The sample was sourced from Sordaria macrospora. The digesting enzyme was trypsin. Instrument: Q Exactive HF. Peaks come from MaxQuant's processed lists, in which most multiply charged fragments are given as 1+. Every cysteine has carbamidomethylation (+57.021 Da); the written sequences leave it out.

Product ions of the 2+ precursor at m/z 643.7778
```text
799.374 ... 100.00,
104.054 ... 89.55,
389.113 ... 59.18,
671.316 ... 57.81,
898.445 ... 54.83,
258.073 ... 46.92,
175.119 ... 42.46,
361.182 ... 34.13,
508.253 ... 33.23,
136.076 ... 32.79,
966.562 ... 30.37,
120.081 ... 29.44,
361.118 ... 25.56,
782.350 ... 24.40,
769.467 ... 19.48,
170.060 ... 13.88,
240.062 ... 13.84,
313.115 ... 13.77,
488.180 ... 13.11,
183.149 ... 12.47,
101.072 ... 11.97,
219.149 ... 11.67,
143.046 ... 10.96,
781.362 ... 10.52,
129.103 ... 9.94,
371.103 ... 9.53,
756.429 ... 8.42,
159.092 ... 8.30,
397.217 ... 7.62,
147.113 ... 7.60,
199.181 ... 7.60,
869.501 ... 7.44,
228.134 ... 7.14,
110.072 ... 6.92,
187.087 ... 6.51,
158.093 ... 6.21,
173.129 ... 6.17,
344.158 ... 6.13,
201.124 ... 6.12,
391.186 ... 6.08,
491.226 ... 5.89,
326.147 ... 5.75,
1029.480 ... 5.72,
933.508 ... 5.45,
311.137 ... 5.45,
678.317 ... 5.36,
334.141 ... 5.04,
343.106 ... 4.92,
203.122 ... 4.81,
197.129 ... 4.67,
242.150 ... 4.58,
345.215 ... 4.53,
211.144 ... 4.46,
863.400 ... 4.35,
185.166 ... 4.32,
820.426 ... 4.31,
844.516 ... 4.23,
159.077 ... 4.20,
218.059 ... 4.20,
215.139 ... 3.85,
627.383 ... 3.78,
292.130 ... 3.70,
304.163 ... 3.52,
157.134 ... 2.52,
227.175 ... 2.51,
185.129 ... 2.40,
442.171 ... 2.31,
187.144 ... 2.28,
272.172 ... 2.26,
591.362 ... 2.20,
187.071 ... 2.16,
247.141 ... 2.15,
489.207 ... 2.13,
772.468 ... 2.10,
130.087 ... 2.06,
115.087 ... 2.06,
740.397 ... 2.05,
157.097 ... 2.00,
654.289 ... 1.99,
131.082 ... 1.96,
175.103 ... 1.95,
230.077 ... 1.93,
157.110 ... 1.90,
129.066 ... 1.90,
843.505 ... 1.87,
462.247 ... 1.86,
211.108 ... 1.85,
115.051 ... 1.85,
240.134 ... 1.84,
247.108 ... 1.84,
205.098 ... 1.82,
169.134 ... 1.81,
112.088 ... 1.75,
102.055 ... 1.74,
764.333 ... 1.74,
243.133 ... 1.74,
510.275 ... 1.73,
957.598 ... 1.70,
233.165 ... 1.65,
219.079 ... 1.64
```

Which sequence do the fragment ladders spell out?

The neutral mass calculated from the precursor m/z 643.7778 and charge 2+ is 1285.541 Da.

y series, read from the C-terminus, starting from water plus a proton (19.018):
y1 175.119: +156.101 = R
y2 304.163: +129.044 = E
y3 361.182: +57.019 = G
y4 508.253: +147.071 = F
y5 671.316: +163.063 = Y
y6 799.374: +128.058 = Q
y7 898.445: +99.071 = V
y8 1029.480: +131.035 = M
Last y ion to whole peptide (MH+): 257.07 = a gap, perhaps C(+57.02) + P

b ions: N-terminus first, starting mass one proton (1.007):
b1 143.046: +142.039 = N with the terminal +27.99
b2 258.073: +115.027 = D
b3 389.113: +131.040 = M
b4 488.180: +99.067 = V

Match: (fo)-NDMVQYFGER, calculated mass 1285.540 Da.

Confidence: 90%
Interpreted peaks: y(1) at 175.119, y(2) at 304.163, y(3) at 361.182, y(4) at 508.253, y(5) at 671.316, y(6) at 799.374, y(7) at 898.445, y(8) at 1029.480, b(1) at 143.046, b(2) at 258.073, b(3) at 389.113, b(4) at 488.180, y(1)-H2O at 157.110, y(1)-NH3 at 158.093, y(3)-NH3 at 344.158, y(4)-NH3 at 491.226, y(5)-NH3 at 654.289, y(6)-H2O at 781.362, y(6)-NH3 at 782.350, y(6)-H2O^2 at 391.186, b(2)-H2O at 240.062, b(3)-H2O at 371.103, a(1) at 115.051, a(2) at 230.077, a(3) at 361.118, internal GE-CO at 159.077, internal GE at 187.071, internal FG at 205.098, internal VQ at 228.134, internal QY at 292.130, internal FGE at 334.141, imm. Q at 101.072, imm. E at 102.055, imm. M at 104.054, imm. R-NH3 at 112.088, imm. F at 120.081, imm. Y at 136.076